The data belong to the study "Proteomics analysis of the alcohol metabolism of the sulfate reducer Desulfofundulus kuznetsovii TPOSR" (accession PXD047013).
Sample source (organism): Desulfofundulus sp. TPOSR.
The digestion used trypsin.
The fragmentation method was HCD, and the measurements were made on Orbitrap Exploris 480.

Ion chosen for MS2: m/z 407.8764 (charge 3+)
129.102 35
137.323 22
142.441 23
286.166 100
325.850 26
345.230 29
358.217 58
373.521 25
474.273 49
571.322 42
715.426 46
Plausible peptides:
- NDQRHPEAVR | 90%
PTMs: none | Intensity explained: 48% | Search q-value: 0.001 | From protein: Ribonuclease VapC (vapC, A0A1M6AFF5) | Protein positions: 17-26 | Precursor neutral mass: 1220.607 Da
Peak annotations:
| m/z | ion |
|---|---|
| 286.166 | y5++ |
| 345.230 | y3+ |
| 474.273 | y4+ |
| 571.322 | y5+ |